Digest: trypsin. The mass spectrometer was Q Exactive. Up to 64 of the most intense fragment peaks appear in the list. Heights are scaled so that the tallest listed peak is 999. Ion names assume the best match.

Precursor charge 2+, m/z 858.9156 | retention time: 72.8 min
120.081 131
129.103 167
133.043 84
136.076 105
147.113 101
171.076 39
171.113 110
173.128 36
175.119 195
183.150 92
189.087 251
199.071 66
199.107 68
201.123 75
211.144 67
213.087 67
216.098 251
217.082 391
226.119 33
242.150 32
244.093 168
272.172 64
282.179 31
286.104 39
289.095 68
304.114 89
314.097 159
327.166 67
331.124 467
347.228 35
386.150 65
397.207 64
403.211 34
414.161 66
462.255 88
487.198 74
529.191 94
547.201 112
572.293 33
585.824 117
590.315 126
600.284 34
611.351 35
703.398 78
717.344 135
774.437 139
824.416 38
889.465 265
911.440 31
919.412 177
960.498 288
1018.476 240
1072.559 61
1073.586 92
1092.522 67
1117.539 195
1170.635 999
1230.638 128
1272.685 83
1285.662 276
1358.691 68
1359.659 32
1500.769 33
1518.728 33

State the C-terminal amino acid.
R, that is, arginine.

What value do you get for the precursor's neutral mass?
Neutral mass = 2 × (m/z − 1.00728) = 1715.817 Da.

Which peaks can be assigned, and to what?
133.043: immonium C(cam), 171.113: a2, 175.119: y1, 199.107: b2, 272.172: y2, 403.211: y3, 487.198: b4, 600.284: b5, 717.344: y5, 919.412: y7, 1018.476: y8, 1117.539: y9, 1230.638: y10, 1358.691: y11, 1518.728: y12

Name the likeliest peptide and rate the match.
TPC(cam)QLVVSDWQMPR
Probability correct: 99%
Other candidates: none close

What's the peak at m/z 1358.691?
Ion y11 is the peak at m/z 1358.691: the last 11 residues (QLVVSDWQMPR), charge 1+.

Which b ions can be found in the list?
b2, b4 and b5.